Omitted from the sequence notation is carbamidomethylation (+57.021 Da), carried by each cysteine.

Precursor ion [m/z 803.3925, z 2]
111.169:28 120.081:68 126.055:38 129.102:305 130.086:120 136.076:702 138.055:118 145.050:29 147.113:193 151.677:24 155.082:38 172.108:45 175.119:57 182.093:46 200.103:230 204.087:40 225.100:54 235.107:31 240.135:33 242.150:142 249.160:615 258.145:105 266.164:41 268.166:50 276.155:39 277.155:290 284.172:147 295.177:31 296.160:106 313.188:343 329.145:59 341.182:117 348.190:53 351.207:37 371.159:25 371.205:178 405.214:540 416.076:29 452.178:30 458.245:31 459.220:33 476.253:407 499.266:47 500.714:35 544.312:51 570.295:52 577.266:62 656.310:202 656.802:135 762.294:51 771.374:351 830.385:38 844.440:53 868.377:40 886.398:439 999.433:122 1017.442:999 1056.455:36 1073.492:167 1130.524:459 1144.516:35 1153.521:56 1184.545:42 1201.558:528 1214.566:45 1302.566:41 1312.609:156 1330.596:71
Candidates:
  YLQAIMDSNAQSHK - 99%
PTMs: none; Calculated mass: 1604.7617 Da; Intensity explained: 80%; From protein: Phosphatidylinositol-3,5-bisphosphate 3-phosphatase MTMR2 (Mtmr2, Q9Z2D1); Location: 302-315; Taxon: Mus musculus; Measured neutral mass: 1604.770 Da; Residues whose order the peaks leave open: Y1-L2, S8-N9
Annotation: 147.113 y1 +K | 284.172 y2 +H | 371.205 y3 +S | 499.266 y4 +Q | 570.295 y5 +A | 771.374 y7 +SN | 886.398 y8 +D | 1017.442 y9 +M | 1130.524 y10 +I | 1201.558 y11 +A | 277.155 b2 +YL | 405.214 b3 +Q | 476.253 b4 +A | 129.102 y1-H2O | 130.086 y1-NH3 | 868.377 y8-H2O | 999.433 y9-H2O | 500.714 y9-NH3^2 | 1184.545 y11-NH3 | 1312.609 y12-NH3 | 656.310 y12-H2O^2 | 656.802 y12-NH3^2 | 458.245 b4-H2O | 459.220 b4-NH3 | 249.160 a2 | 172.108 internal QA-CO | 200.103 internal QA | 225.100 internal SH | 242.150 internal LQ | 313.188 internal LQA | 136.076 immonium Y

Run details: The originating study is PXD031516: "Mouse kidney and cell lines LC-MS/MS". Sampled organism(s): Mus musculus. Digestion of the proteins employed trypsin. Dissociation method: HCD.